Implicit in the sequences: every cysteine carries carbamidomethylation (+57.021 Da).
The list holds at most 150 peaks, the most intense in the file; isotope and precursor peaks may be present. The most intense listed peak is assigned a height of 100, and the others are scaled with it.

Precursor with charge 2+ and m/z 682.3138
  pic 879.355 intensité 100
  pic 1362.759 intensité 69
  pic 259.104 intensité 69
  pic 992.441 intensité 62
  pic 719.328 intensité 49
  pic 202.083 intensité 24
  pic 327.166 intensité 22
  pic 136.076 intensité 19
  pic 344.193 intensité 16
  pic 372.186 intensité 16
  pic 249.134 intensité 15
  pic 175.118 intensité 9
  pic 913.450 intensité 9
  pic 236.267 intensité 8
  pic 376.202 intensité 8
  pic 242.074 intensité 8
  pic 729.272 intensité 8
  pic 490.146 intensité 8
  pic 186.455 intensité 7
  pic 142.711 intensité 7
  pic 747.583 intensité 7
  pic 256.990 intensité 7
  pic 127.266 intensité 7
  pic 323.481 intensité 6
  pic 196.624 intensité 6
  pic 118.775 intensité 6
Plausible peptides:
1) SNGLICGGNGVCR [99%]
PTMs: only the fixed ones; Molecular formula: C52H90N20O19S2; Precursor error: -0.2 ppm; Bond coverage: 6 of 12; Organism: Rattus norvegicus; Order not shown by the fragments: S1-N2, G7-C12
Annotation: [(175.118, "y1"), (719.328, "y7"), (879.355, "y8"), (992.441, "y9"), (202.083, "b2"), (259.104, "b3"), (372.186, "b4"), (242.074, "b3-NH3"), (344.193, "a4")]

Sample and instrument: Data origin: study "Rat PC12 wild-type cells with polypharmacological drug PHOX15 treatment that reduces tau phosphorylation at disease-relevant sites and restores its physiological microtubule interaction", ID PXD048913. This one is from Rattus norvegicus. Peptides were generated by digestion with trypsin. Note that the instrument was Q Exactive.